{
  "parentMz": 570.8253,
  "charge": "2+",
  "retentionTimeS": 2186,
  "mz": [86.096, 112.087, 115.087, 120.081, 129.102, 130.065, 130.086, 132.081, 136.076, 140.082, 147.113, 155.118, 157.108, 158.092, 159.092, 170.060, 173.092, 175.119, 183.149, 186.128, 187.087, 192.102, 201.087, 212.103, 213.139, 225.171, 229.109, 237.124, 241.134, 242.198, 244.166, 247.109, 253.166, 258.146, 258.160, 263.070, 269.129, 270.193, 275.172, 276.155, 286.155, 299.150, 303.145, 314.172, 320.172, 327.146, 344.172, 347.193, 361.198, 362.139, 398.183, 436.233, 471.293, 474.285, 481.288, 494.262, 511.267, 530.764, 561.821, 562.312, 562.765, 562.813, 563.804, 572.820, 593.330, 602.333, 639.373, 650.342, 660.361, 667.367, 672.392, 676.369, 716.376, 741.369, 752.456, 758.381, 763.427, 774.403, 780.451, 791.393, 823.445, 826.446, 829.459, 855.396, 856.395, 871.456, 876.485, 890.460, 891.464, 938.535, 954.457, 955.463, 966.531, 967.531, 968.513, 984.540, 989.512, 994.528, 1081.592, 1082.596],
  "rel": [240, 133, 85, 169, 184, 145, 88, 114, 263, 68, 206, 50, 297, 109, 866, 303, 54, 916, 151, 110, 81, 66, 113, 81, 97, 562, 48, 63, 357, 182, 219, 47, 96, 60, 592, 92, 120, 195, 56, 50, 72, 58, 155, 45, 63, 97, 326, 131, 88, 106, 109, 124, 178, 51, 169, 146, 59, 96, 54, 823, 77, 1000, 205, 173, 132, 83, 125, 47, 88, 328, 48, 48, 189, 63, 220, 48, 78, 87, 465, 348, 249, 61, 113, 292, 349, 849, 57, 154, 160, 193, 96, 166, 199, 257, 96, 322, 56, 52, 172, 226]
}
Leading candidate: RIPNWIWR
Confidence: 0.99
Not ruled out: nothing close
PTMs: none; Calculated monoisotopic mass: 1139.6352 Da; Bonds covered: 7 of 7; Stretches of unproven order: none
Labelled peaks:
562.813: p-NH3++ isotope
175.119: y(1)
159.092: imm. W
871.456: y(6)
562.312: p-NH3++
780.451: b(6)
667.367: b(5)
344.172: y(2)-NH3
984.540: y(7)
157.108: y(1)-H2O
86.096: imm. L/I
752.456: a(6)
966.531: b(7)
270.193: b(2)
938.535: a(7)
242.198: a(2)
481.288: b(4)
112.087: imm. R-NH3
639.373: a(5)
436.233: y(6)++
398.183: internal PNW
158.092: y(1)-NH3
253.166: b(2)-NH3
361.198: y(2)
660.361: y(4)
774.403: y(5)
763.427: b(6)-NH3
511.267: internal IPNW
561.821: p-H2O++
474.285: y(3)
650.342: b(5)-NH3

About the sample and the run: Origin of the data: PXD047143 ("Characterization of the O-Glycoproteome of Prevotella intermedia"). The biological source of the sample is Prevotella intermedia ATCC 25611 = DSM 20706. Experimental condition: strain: ATCC 25611. The protease used was trypsin. Instrument | Orbitrap Fusion Lumos.